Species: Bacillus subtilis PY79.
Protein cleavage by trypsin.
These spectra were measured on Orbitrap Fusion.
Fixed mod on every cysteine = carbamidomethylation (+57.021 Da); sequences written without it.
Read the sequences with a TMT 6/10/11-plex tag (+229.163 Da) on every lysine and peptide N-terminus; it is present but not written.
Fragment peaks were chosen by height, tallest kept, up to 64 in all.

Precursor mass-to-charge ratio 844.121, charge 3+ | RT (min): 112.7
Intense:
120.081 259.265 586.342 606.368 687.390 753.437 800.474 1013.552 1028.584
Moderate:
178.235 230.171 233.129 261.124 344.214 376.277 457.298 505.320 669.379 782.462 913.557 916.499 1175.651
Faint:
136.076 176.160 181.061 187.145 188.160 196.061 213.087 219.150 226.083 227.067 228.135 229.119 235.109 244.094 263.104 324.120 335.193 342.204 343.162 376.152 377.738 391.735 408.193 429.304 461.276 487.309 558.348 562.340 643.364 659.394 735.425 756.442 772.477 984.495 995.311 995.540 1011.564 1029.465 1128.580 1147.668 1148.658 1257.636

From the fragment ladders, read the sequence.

At charge 3+, a precursor m/z of 844.121 gives a neutral mass of 2529.341 Da.

y series read C-terminus first; origin at water plus a proton (19.018):
y1 376.277: +357.259 = K(+229.16)
y2 505.320: +129.043 = E
y3 606.368: +101.048 = T
y4 753.437: +147.069 = F
y5 916.499: +163.062 = Y
y6 1013.552: +97.053 = P
y7 1128.580: +115.028 = D
Final y -> MH+: 1401.77 = residues not identified by this step

The b-ion series, read from the N-terminus, with a start of 1.007 (one proton):
b1 344.214: +343.207 = N with the terminal +229.16
b2 457.298: +113.084 = L/I
b3 586.342: +129.044 = E
b4 687.390: +101.048 = T
b5 800.474: +113.084 = L/I
b6 913.557: +113.083 = L/I
b7 1028.584: +115.027 = D
b8 1175.651: +147.067 = F

Across the two ladders, b 1175.651 to the complement of y 1128.580: 227.12 = possibly A + R, or L/I + N, or Q + V (order not shown)

From these steps alone: NLETLLDF(227.12 Da)DPYFTEK. Each L may be isoleucine.

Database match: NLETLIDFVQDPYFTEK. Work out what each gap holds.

227.12 Da is VQ, whose residues add up to 227.127.
Its calculated mass is 2529.341 Da, and the precursor gives 2529.341.

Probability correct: 99%
Peak labels: y1 376.28, y2 505.32, y3 606.37, y4 753.44, y5 916.50, y6 1013.55, y7 1128.58, b1 344.21, b2 457.30, b3 586.34, b4 687.39, b5 800.47, b6 913.56, b7 1028.58, b8 1175.65, y2-H2O 487.31, y4-H2O 735.43, y6-H2O 995.54, b4-H2O 669.38, b5-H2O 782.46, b7-NH3 1011.56, a2 429.30, a3 558.35, a4 659.39, a5 772.48, int(DP) 213.09, int(VQ) 228.14, int(ID) 229.12, int(PY-CO) 233.13, int(DF-CO) 235.11, int(QD) 244.09, int(PY) 261.12, int(DF) 263.10, int(LID) 342.20, int(VQD) 343.16, int(DPY) 376.15, int(PYF) 408.19, immonium F 120.08, immonium Y 136.08, cleaved tag 230.17